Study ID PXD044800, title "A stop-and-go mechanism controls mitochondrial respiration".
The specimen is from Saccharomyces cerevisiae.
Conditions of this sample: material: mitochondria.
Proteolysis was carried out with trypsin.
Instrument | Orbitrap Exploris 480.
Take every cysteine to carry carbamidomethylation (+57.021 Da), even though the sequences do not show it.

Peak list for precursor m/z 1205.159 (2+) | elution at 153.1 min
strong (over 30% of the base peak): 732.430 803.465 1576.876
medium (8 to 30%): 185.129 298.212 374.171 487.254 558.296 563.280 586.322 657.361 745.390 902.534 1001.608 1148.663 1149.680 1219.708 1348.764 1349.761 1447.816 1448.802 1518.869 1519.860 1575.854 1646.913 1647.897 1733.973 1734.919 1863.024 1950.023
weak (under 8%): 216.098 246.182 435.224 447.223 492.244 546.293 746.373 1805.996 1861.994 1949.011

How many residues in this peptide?
The peptide is 24 residues long.

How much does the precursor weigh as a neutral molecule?
The neutral mass is 2408.303 Da, from (m/z − 1.00728) × 2.

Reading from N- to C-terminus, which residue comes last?
Residue: lysine (K).

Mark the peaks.
y2 246.182
y6 732.430
y7 803.465
y8 902.534
y9 1001.608
y10 1148.663
y11 1219.708
y12 1348.764
y13 1447.816
y14 1518.869
y15 1575.854
y16 1646.913
y17 1733.973
y19 1861.994
y20 1949.011
b2 185.129
b3 298.212
b8-H2O 745.390
internal-SGA 216.098
internal-PFE 374.171
internal-AIYS 435.224
internal-VEAF 447.223
internal-PFEL 487.254
internal-PFELV 586.322
y12 M+1 1349.761
y14 M+1 1519.860
y20 M+1 1950.023

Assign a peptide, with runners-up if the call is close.
IAIYSGASAGAVEAFVVAPFELVK - 99%

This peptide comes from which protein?
Mitochondrial 2-oxodicarboxylate carrier 1 (ODC1, Q03028), residues 124 to 147.

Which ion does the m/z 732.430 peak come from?
The signal at m/z 732.430 corresponds to y6, namely the last 6 residues (PFELVK), charge 1+.

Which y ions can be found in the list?
y2, y6, y7, y8, y9, y10, y11, y12, y13, y14, y15, y16, y17, y19 and y20.

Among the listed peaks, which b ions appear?
b2 and b3.